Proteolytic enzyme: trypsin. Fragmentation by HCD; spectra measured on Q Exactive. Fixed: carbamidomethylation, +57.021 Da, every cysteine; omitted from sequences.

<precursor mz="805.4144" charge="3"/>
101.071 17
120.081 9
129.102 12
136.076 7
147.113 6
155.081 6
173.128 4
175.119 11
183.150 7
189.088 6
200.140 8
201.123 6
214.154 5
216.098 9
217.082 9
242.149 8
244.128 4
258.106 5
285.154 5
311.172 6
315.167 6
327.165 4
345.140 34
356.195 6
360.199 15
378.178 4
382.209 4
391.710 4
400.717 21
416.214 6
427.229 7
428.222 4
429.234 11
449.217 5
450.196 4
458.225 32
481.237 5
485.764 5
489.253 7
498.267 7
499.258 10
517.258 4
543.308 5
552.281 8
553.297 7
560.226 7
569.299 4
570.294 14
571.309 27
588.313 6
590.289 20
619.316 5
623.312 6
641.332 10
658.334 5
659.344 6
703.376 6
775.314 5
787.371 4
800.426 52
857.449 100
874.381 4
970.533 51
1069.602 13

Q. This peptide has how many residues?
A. The peptide has 23 residues.

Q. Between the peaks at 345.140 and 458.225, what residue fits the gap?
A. Spacing 113.085 -> leucine or isoleucine (L/I), residue mass 113.084.

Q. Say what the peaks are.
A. y1 +R 175.12, y3 +GQ 360.20, y5 +TE 590.29, y6 +L 703.38, y7 +P 800.43, y7^2 400.72, y8 +G 857.45, y9 +I 970.53, y10 +V 1069.60, b2 +SE 217.08, b3 +Q 345.14, b4 +L 458.23, b5 +L 571.31, b6 +S 658.33, y7-H2O^2 391.71, b5-H2O 553.30, a2 189.09, int GP 155.08, int LS-CO 173.13, int LS 201.12, int QL-CO 214.15, int SQ 216.10, int QL 242.15, int EQ 258.11, int SQV 315.17, Imm-Q 101.07

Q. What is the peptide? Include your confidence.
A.
1. SEQLLSTQGDASQVIGPLTEGQR (99%)

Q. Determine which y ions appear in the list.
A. y1, y3, y5, y6, y7, y8, y9 and y10.

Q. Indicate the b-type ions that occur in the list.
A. b2, b3, b4, b5 and b6.